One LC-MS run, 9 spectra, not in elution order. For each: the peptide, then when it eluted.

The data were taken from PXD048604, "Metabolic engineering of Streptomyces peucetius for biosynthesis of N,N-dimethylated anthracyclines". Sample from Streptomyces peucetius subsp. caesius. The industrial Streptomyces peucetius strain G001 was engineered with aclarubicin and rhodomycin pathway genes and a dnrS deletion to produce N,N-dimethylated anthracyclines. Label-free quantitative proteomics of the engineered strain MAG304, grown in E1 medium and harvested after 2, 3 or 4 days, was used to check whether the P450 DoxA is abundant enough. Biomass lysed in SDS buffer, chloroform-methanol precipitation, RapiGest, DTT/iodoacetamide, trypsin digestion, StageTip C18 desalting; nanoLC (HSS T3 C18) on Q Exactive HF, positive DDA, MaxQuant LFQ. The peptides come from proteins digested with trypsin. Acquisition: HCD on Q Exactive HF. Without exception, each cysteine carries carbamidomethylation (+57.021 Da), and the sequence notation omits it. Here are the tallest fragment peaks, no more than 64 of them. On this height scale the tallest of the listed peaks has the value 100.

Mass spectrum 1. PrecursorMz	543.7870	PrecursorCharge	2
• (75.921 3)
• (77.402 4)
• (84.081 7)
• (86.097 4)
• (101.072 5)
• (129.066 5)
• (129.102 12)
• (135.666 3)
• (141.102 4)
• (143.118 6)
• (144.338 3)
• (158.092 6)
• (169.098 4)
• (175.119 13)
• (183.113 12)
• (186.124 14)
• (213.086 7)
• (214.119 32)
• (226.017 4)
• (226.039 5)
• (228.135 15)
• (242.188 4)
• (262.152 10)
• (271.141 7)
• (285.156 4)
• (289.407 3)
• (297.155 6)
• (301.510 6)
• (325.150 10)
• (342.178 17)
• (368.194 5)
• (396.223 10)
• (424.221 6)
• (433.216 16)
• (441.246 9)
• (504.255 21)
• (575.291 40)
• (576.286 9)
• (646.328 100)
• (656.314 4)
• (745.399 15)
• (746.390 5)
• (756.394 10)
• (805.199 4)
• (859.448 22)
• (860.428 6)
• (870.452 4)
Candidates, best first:
- GAVNVAAAGNSR, 0.99
Ions assigned: 646.33 is y_7, 575.29 is y_6, 214.12 is int VN, 859.45 is y_9, 504.26 is y_5, 342.18 is b_4, 433.22 is y_4, 745.40 is y_8, 228.14 is b_3, 186.12 is int VN-CO, 175.12 is y_1, 325.15 is b_4-NH3, 262.15 is y_2, 441.25 is b_5, 271.14 is int AAAG, 424.22 is b_5-NH3, 158.09 is y_1-NH3, 129.07 is b_2, 101.07 is a_2, 285.16 is int AVN
Eluted at 21.1 min

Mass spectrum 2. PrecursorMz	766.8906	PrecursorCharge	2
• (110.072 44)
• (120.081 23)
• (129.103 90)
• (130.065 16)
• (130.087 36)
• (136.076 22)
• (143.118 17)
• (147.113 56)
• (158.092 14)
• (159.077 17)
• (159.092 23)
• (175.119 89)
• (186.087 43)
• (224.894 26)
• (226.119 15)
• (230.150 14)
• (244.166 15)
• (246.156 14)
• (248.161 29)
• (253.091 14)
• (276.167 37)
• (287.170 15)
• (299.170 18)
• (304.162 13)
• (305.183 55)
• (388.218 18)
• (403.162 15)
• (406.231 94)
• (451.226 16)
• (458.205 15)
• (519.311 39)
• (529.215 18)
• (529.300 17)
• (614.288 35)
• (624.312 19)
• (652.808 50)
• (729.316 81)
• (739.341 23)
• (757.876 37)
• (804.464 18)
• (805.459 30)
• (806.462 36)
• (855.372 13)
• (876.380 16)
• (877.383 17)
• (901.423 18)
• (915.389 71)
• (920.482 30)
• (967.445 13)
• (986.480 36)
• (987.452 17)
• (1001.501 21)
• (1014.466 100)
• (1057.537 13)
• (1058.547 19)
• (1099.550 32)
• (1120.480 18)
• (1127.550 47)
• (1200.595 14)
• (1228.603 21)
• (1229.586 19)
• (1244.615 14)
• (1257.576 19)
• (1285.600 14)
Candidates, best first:
- AVRDGDDWVITGTK, 0.99
Ions assigned: 1014.47 is b_9, 406.23 is y_4, 129.10 is y_1-H2O, 729.32 is b_7, 915.39 is b_8, 147.11 is y_1, 305.18 is y_3, 1127.55 is b_10, 519.31 is y_5, 757.88 is prec-H2O^2, 130.09 is y_1-NH3, 614.29 is b_6, 1099.55 is a_10, 248.16 is y_2, 159.09 is imm W, 1228.60 is b_11, 804.46 is y_7, 388.22 is y_4-H2O, 159.08 is int TG, 143.12 is a_2, 458.21 is b_8^2, 287.17 is y_3-H2O, 230.15 is y_2-H2O, 1285.60 is b_12, 1200.60 is a_11
Eluted at 35.6 min

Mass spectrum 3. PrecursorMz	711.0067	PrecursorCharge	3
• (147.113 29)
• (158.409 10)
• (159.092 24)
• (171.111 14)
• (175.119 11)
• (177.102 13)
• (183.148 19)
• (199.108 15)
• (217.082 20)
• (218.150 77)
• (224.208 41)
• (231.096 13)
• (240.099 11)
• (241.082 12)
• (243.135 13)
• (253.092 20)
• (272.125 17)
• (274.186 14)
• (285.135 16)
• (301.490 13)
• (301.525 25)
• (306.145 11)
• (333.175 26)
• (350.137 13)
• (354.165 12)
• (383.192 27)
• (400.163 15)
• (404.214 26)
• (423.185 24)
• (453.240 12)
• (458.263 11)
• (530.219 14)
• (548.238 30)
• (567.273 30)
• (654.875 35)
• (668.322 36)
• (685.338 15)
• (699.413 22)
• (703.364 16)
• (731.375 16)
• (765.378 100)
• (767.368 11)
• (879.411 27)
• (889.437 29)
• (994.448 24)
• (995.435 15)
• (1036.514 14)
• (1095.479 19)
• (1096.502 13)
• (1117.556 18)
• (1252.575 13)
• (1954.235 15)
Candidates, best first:
- KVTESWTGFTDNPTYADAK, 0.99
Ions assigned: 765.38 is y_7, 218.15 is y_2, 668.32 is y_6, 567.27 is y_5, 548.24 is int PTYAD, 889.44 is b_8, 147.11 is y_1, 383.19 is y_7^2, 879.41 is y_8, 404.21 is y_4, 333.18 is y_3, 994.45 is y_9, 159.09 is imm W, 217.08 is int ES, 1095.48 is y_10, 731.38 is b_6, 199.11 is int PT, 171.11 is int PT-CO, 1036.51 is b_9, 231.10 is int TE, 1252.58 is b_11, 350.14 is int YAD, 306.15 is int TGF, 458.26 is b_4
Eluted at 41.3 min

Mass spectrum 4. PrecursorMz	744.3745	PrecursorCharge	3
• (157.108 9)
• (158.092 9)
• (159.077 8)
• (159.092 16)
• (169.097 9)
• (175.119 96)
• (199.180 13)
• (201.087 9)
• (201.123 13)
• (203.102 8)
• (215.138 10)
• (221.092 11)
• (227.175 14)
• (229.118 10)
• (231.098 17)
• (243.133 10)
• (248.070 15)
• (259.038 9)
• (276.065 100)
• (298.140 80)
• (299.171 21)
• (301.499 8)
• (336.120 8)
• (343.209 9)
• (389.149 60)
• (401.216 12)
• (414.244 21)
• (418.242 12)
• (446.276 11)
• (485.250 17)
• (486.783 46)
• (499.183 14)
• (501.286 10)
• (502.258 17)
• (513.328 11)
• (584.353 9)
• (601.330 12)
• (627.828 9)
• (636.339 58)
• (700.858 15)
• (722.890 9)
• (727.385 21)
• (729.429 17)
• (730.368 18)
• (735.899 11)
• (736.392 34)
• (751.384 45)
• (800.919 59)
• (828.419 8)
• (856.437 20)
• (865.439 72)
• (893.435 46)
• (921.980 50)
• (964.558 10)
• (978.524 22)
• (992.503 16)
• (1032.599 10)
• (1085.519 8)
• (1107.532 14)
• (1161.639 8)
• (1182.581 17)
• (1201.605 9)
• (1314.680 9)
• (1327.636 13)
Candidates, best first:
- DCLLEVTEPSDGRLVEKDR, 0.99
Ions assigned: 276.07 is b_2, 175.12 is y_1, 865.44 is y_15^2, 389.15 is b_3, 800.92 is y_14^2, 636.34 is y_11^2, 921.98 is y_16^2, 486.78 is y_8^2, 751.38 is y_13^2, 978.52 is y_17^2, 856.44 is y_15-H2O^2, 231.10 is int TE, 700.86 is y_12^2, 248.07 is a_2, 227.18 is int LL, 199.18 is int LL-CO, 201.12 is int VT, 418.24 is y_3, 401.22 is y_3-NH3, 229.12 is int EV, 215.14 is int LE-CO, 243.13 is int LE, 627.83 is y_11-NH3^2, 158.09 is y_1-NH3, 157.11 is y_1-H2O, 203.10 is int TE-CO
Eluted at 40.2 min

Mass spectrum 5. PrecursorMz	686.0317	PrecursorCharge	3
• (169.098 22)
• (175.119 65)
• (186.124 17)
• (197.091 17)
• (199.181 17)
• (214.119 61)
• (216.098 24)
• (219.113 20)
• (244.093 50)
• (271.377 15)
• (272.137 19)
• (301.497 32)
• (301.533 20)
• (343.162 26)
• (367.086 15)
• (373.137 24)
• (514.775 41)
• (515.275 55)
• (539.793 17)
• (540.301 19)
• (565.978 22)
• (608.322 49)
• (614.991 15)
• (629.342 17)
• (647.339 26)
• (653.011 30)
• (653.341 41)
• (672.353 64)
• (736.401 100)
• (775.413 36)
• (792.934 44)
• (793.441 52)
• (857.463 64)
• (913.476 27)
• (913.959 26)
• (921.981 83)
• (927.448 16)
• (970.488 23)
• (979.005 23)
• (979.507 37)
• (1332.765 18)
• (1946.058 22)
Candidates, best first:
- VNEELKQHFRPEFLNR, 0.99
Ions assigned: 736.40 is y_11^2, 921.98 is y_14^2, 175.12 is y_1, 672.35 is y_10^2, 857.46 is y_13^2, 214.12 is b_2, 793.44 is y_12^2 isotope, 244.09 is int NE, 608.32 is y_9^2, 792.93 is y_12^2, 653.34 is y_15^3 isotope, 979.51 is y_15^2 isotope, 775.41 is y_6, 653.01 is y_15^3, 913.48 is y_14-NH3^2, 343.16 is b_3, 216.10 is int NE-CO, 373.14 is int NEE, 970.49 is y_15-NH3^2, 979.01 is y_15^2, 272.14 is y_2-NH3, 197.09 is b_2-NH3, 539.79 is y_8^2, 186.12 is a_2, 614.99 is y_14^3
Eluted at 36.7 min

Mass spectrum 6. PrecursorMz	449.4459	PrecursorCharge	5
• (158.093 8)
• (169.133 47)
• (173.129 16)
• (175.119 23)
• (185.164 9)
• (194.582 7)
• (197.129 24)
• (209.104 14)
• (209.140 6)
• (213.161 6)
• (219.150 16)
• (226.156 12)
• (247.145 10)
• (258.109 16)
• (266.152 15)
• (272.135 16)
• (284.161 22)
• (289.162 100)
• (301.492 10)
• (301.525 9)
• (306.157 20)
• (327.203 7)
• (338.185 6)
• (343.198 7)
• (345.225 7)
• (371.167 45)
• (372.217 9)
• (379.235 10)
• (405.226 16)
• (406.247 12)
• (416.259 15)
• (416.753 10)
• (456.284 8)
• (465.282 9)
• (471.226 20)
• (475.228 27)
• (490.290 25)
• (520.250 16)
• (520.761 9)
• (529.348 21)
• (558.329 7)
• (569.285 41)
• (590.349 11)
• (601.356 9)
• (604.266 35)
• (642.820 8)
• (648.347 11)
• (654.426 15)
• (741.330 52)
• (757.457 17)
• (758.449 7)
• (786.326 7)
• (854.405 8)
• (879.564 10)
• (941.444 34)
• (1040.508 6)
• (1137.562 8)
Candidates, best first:
- VPAHVDKIVFPVSIHEADNR, 0.99
Ions assigned: 289.16 is y_2, 741.33 is y_6, 169.13 is a_2, 371.17 is y_6^2, 569.29 is y_10^2, 604.27 is y_5, 941.44 is y_8, 475.23 is y_4, 197.13 is b_2, 175.12 is y_1, 284.16 is int PVS, 306.16 is int PAH, 471.23 is y_8^2, 405.23 is b_4, 272.14 is y_2-NH3, 520.25 is int PAHVD, 219.15 is int VF-CO, 266.15 is int PVS-H2O, 209.10 is int AH, 648.35 is int PAHVDK, 247.15 is int VF, 185.16 is int IV-CO, 520.76 is y_9^2, 1137.56 is y_10, 456.28 is int VDKI, 854.41 is y_7, 642.82 is y_11^2, 158.09 is y_1-NH3, 343.20 is int VDK, 213.16 is int IV, 338.19 is int SIH, 1040.51 is y_9
Likely also present: AADLLAAVR/2 at m/z 450.27, with 258.11 is b_3, 345.23 is y_3, 416.26 is y_4, 529.35 is y_5, 757.46 is y_7
Eluted at 42.4 min

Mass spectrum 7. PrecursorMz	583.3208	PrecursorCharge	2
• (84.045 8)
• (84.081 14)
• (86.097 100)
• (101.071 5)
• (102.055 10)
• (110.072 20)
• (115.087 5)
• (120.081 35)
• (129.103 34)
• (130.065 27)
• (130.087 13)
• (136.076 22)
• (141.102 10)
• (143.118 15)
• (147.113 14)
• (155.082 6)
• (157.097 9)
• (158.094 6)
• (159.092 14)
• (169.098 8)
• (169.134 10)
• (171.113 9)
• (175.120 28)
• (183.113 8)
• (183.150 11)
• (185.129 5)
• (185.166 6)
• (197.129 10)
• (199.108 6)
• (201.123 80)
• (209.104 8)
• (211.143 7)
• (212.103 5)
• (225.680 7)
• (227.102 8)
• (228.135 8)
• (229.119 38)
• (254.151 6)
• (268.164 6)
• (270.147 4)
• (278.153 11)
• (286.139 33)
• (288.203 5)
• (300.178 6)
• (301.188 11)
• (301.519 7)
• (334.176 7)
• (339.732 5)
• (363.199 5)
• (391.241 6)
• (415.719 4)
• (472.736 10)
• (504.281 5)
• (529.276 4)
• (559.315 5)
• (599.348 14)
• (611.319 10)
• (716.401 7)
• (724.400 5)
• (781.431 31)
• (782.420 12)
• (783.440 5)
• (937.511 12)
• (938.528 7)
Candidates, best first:
- DLGVGLGYLMK, 0.99
Ions assigned: 86.10 is imm L/I, 201.12 is a_2, 229.12 is b_2, 129.10 is y_1-H2O, 286.14 is b_3, 781.43 is y_7, 136.08 is imm Y, 143.12 is int LG-CO, 147.11 is y_1, 84.08 is imm K-NH3, 130.09 is y_1-NH3, 937.51 is y_9, 278.15 is y_2, 611.32 is y_5, 157.10 is int GV, 171.11 is int LG, 228.14 is int GLG, 334.18 is int LGY, 391.24 is y_3, 724.40 is y_6
Eluted at 59.2 min

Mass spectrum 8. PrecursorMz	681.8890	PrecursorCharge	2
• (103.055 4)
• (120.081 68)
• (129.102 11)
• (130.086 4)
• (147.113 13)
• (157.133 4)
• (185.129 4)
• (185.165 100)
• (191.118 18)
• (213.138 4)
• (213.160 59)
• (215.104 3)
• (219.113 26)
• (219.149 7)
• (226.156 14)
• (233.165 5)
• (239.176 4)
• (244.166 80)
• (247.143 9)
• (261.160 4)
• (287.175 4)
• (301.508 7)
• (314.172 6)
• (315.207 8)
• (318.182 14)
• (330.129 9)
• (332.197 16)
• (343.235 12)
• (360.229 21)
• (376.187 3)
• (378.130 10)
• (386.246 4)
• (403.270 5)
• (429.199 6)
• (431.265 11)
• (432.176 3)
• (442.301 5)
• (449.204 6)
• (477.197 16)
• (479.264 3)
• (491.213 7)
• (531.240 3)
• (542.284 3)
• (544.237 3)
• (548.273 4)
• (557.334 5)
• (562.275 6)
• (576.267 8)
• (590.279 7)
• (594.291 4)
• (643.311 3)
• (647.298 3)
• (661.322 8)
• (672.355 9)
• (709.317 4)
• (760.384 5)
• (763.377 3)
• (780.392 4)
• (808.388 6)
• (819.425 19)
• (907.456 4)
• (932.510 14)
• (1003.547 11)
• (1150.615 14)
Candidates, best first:
- IVFALFDDVVPK, 0.99
Ions assigned: 185.17 is a_2, 244.17 is y_2, 120.08 is imm F, 213.16 is b_2, 219.11 is int FA, 360.23 is b_3, 819.43 is y_7, 191.12 is int FA-CO, 477.20 is int FDDV, 332.20 is int FAL, 932.51 is y_8, 318.18 is int VFA, 1150.62 is y_10, 226.16 is y_2-H2O, 147.11 is y_1, 343.24 is y_3, 431.27 is b_4, 129.10 is y_1-H2O, 1003.55 is y_9, 378.13 is int FDD, 330.13 is int DDV, 672.36 is y_6, 247.14 is int VF, 219.15 is int VF-CO, 491.21 is int LFDD, 429.20 is int DDVV, 314.17 is int DVV, 403.27 is a_4, 442.30 is y_4, 233.17 is int LF-CO, 557.33 is y_5, 157.13 is int AL-CO, 130.09 is y_1-NH3, 185.13 is int AL, 261.16 is int LF, 479.26 is int FALF, 215.10 is int DV, 376.19 is int LFD
Eluted at 65.9 min

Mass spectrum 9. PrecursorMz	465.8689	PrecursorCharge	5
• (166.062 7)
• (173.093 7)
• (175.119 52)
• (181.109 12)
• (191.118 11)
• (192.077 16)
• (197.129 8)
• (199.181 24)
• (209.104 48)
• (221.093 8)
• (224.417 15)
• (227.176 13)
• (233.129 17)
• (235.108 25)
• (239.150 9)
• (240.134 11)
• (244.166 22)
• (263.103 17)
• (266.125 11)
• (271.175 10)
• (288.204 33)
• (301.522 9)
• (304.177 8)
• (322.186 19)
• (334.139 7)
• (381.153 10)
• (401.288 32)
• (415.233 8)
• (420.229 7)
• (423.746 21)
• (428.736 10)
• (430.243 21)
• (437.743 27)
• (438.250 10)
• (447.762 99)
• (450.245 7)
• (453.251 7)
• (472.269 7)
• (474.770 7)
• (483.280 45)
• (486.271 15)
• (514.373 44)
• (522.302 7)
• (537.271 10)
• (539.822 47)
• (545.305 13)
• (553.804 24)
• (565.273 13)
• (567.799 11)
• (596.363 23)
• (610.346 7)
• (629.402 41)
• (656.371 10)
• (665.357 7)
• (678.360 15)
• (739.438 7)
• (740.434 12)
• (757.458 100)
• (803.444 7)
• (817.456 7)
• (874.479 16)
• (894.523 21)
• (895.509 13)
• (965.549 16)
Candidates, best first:
- KQKVDFAGPYLLAHQDLLIR, 0.99
Ions assigned: 757.46 is y_6, 447.76 is y_7^2, 175.12 is y_1, 209.10 is int AH, 539.82 is y_9^2, 483.28 is y_8^2, 514.37 is y_4, 629.40 is y_5, 288.20 is y_2, 401.29 is y_3, 437.74 is b_8^2, 235.11 is int DF-CO, 199.18 is int LL-CO, 596.36 is y_10^2, 894.52 is y_7, 322.19 is int LAH, 263.10 is int DF, 965.55 is y_8, 874.48 is b_8, 486.27 is b_9^2, 227.18 is int LL, 181.11 is int AH-CO, 740.43 is y_6-NH3, 240.13 is b_2-NH3, 266.13 is int HQ, 567.80 is b_10^2, 381.15 is int HQD, 428.74 is b_8-H2O^2, 271.18 is y_2-NH3, 239.15 is b_2-H2O, 334.14 is int DFA, 474.77 is y_8-NH3^2, 450.25 is int LAHQ, 817.46 is b_7
Eluted at 52.2 min